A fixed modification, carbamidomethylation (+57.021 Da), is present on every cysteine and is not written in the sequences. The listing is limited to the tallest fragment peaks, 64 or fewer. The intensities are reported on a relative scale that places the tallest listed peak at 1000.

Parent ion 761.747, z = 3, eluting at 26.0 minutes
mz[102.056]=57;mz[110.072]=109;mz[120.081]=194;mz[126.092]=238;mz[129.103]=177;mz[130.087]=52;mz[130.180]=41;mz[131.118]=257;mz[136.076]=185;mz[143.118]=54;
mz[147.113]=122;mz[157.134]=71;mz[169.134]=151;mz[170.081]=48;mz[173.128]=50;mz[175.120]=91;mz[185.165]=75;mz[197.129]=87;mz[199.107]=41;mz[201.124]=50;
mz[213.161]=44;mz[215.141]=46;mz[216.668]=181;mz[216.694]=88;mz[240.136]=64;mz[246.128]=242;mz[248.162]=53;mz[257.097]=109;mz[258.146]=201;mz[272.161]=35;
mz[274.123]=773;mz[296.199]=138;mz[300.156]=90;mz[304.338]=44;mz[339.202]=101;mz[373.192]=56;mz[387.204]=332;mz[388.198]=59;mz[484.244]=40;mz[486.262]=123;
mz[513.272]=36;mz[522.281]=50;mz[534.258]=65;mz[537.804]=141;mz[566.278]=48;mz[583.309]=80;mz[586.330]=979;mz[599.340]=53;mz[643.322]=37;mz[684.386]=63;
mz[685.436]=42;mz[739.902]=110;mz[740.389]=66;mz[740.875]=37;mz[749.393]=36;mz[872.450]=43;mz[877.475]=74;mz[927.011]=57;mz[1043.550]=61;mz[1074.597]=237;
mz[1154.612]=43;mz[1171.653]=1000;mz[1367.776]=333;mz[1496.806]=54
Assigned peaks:
147.113: y1 +K
248.162: y2 +T
685.436: y6
1074.597: y9 +PYE
537.804: y9²⁺
1171.653: y10 +P
586.330: y10²⁺
1367.776: y12 +PV
684.386: y12²⁺
1496.806: y13 +E
274.123: b2 +LC
387.204: b3 +I
129.103: y1-H2O
130.087: y1-NH3
1154.612: y10-NH3
739.902: y13-H2O²⁺
740.389: y13-NH3²⁺
246.128: a2
169.134: int. PV-CO
185.165: int. IV-CO
197.129: int. PV
213.161: int. IV
215.141: int. LT
373.192: int. CIV
643.322: int. PPYER
102.056: Imm-E
136.076: Imm-Y
Putative peptide: LCIVSK(+86.00)EPVPPYERPALTK
Estimated confidence: 99%
Could also be: none found
Modified residues: malonylation on K6; Formula: C103H167N25O31S; Bonds covered: 9 of 18; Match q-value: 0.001; Neutral mass: 2282.219 Da; Residues the ladder does not order: L1-C2, V4-K6, P8-V9, P11-E13, R14-L17

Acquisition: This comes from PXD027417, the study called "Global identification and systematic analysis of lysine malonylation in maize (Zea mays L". Origin (species): Zea mays. Qualitative survey of lysine malonylation in maize young leaves. Leaf protein pooled from three plants was digested, fractionated and enriched with an anti-malonyllysine antibody, then analysed by LC-MS/MS to map malonylation sites; there is no comparison between conditions. Urea extraction of leaf protein, TCA precipitation, trypsin digestion, high-pH reversed-phase fractionation, anti-malonyllysine antibody enrichment; EASY-nLC 1000 nanoLC with Q Exactive Plus, data-dependent MS/MS. Sample details: strain: Qingnong-11; material: young leaves; time: four-leaf stage; setting: greenhouse, 25 °C; extract: anti-malonyllysine antibody enrichment of tryptic peptides. Cleaved with trypsin. MS2 spectra: HCD, acquired on Q Exactive Plus.